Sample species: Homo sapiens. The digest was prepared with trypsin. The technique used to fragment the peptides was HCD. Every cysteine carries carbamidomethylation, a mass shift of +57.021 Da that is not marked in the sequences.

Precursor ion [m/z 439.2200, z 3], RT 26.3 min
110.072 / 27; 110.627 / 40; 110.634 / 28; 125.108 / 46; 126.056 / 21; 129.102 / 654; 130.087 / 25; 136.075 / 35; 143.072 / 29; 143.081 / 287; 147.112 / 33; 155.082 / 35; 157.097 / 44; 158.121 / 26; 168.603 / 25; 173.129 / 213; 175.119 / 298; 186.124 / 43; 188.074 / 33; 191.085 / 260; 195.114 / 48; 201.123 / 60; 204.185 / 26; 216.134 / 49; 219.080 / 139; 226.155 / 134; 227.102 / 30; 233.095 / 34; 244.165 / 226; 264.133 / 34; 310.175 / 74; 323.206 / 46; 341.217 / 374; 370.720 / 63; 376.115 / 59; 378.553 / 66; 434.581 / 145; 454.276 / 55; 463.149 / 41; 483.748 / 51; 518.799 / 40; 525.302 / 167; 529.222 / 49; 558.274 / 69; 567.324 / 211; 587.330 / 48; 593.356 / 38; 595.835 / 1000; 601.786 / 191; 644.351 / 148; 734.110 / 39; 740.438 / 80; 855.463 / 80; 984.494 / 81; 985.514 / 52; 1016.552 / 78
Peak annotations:
y1-H2O: 129.102
y3: 341.217
y2: 244.165
a2: 173.129
y11 2+: 601.786
y5: 525.302
y2-H2O: 226.155
y9: 984.494
y8: 855.463
y7: 740.438
y10 2+: 558.274
y7 2+: 370.720
b2: 201.123
internal MED: 376.115
y9-H2O 2+: 483.748
y3-H2O: 323.206
internal SMED: 463.149
y1: 147.112
y1-NH3: 130.087
Candidate: LSMEDSKSPPPK
Confidence in the match: 90%
Other possibilities: none
Modified residues: none; Formula: C56H94N14O20S; Calculated mass: 1314.6490 Da; Explained intensity: 42%; Species: Homo sapiens; Residues the ladder does not order: S6-K7, S8-P9